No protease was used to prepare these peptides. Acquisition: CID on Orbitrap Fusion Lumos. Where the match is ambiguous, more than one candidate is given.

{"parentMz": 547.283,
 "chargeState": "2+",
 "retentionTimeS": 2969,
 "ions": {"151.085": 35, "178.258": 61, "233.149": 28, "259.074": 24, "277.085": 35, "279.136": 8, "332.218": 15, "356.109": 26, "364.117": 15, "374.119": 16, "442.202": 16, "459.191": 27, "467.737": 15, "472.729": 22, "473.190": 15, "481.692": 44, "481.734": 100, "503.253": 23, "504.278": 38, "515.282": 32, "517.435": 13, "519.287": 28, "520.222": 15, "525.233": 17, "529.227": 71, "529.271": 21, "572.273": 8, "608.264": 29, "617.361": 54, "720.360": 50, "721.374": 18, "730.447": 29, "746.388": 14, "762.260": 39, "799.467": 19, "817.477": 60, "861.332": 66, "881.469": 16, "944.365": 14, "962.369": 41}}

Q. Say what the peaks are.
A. 504.278 = y4, 617.361 = y5 +I, 730.447 = y6 +I, 817.477 = y7 +S, 277.085 = b2 +M[Oxidation]E, 364.117 = b3 +S, 746.388 = b6 +IIR, 481.734 = b8 2+ +SE, 799.467 = y7-H2O, 259.074 = b2-H2O, 459.191 = b4-H2O, 572.273 = b5-H2O, 472.729 = b8-H2O 2+, 515.282 = prec-CH4SO 2+

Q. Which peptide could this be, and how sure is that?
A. M[Oxidation]ESIIRSEL
Estimated confidence: 99%